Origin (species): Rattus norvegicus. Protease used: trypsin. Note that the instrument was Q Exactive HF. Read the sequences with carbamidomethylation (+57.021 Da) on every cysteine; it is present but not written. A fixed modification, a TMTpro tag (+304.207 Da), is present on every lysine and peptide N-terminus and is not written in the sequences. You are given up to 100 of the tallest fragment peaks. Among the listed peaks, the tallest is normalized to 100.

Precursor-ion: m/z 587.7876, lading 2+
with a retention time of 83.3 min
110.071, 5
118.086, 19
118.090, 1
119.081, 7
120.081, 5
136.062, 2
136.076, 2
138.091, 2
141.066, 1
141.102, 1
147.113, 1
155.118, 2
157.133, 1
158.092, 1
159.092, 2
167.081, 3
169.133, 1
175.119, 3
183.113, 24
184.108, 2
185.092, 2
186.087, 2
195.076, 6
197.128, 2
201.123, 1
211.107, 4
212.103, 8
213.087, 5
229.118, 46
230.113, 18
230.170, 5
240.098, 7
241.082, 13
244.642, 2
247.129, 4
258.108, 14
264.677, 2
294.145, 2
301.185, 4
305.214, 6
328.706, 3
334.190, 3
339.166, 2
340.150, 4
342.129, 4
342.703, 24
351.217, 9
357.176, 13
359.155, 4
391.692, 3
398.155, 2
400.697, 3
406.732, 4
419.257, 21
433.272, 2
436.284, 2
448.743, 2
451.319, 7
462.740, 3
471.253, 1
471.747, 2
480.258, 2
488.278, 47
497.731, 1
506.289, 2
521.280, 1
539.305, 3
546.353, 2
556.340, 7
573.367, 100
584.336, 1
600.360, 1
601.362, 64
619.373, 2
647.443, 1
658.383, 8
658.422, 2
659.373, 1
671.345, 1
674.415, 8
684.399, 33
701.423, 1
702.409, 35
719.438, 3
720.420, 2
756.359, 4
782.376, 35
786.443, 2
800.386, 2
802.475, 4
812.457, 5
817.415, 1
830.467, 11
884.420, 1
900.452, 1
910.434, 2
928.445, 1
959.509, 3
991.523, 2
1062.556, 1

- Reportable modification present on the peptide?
  Yes. Present: phosphorylation on S2.

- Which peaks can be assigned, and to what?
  {"118.086": "y(1)", "247.129": "y(2)", "419.257": "b(1)", "800.386": "b(4)", "928.445": "b(5)", "229.118": "y(2)-H2O", "357.176": "y(3)-H2O", "488.278": "b(2)-H3PO4", "601.362": "b(3)-H3PO4", "702.409": "b(4)-H3PO4", "782.376": "b(4)-H2O", "830.467": "b(5)-H3PO4", "910.434": "b(5)-H2O", "959.509": "b(6)-H3PO4", "671.345": "a(3)", "900.452": "a(5)", "359.155": "internal-TQE", "305.214": "whole tag"}

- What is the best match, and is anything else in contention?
  NS[Phospho]LTQEV - 98%

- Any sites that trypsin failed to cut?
  None present.

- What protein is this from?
  Complement component receptor 1-like protein (Cr1l, Q63135), residues 553 to 559; number of other genes with the same peptide: 1.